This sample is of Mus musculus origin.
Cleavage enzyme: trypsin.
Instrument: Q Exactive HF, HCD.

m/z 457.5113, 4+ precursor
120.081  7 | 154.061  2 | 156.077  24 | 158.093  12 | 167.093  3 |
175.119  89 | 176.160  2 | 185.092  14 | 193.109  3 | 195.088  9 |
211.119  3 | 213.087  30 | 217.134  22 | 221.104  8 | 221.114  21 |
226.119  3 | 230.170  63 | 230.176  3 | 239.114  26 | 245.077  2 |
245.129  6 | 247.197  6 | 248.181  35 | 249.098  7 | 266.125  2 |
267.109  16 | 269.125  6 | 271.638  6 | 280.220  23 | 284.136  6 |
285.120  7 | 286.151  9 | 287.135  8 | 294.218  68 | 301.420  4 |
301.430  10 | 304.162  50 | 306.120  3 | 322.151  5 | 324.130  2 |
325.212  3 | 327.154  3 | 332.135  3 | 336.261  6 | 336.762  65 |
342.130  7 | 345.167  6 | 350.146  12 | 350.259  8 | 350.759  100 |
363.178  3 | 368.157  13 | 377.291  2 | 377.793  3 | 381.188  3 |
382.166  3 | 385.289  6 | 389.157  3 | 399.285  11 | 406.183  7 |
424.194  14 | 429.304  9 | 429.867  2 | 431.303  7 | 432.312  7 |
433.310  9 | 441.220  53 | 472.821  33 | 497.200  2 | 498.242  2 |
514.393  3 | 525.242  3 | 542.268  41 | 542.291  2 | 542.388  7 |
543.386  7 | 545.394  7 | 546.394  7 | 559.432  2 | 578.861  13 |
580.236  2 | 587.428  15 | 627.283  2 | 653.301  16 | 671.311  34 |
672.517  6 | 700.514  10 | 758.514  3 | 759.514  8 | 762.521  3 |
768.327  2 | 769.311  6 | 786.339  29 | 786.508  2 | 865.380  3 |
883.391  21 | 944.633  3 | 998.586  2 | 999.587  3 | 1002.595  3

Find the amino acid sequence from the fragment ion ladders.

The precursor's neutral mass is 1826.016 Da, given m/z 457.5113 and charge 4+.

Series: y; read from: C-terminus; start: water plus a proton (19.018):
y1 175.119: +156.101 = R
y2 304.162: +129.043 = E
y3 441.220: +137.058 = H
y4 542.268: +101.048 = T
y5 671.311: +129.043 = E
y6 786.339: +115.028 = D
y7 883.391: +97.052 = P
MH+ exceeds the last y ion by 943.63, corresponding to an open gap

Beginning at a proton (1.007), read the b ions from the N-terminus:
b1 587.428: +586.421 = K(+229.16) with the terminal +229.16
b2 700.514: +113.086 = L/I
b4 944.633: +244.119 = perhaps F + P, or L/I + M (order unknown)

These steps get as far as [TMT6plex]-K[TMT6plex]L[gap 244.119]PDETHER, leaving the gaps open. Any L could be I.

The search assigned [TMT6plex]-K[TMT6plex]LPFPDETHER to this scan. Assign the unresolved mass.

244.119 Da is PF, whose residues add up to 244.121.
Whole peptide: calculated 1826.009 Da, measured 1826.016.

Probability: 99%
Ion assignments: b2²⁺ 350.76; y1 175.12; b1²⁺ 294.22; intact tag 230.17; y3 441.22; y2 304.16; y4 542.27; y5 671.31; b4²⁺ 472.82; internal-PD 213.09; y6 786.34; internal-TH 239.11; internal-PF-CO 217.13; y7 883.39; y3²⁺ 221.11; internal-HE 267.11; y5-H2O 653.30; b1 587.43; y3-NH3 424.19; internal-PD-CO 185.09; internal-ETH 368.16; b6²⁺ 578.86; y1-NH3 158.09; internal-ETH-H2O 350.15; b3²⁺ 399.29; b2 700.51; y2-H2O 286.15; internal-TH-H2O 221.10; y2-NH3 287.14; internal-PDE 342.13; internal-HE-H2O 249.10; immonium F 120.08; y6-NH3 769.31; internal-PF 245.13; a2 672.52; y4²⁺ 271.64; internal-TH-CO 211.12; y4-NH3 525.24; b4 944.63; y5-H2O²⁺ 327.15; y7-H2O 865.38; internal-PDETH 580.24; internal-DE 245.08; y6-H2O 768.33; internal-ETHE 497.20; a1 559.43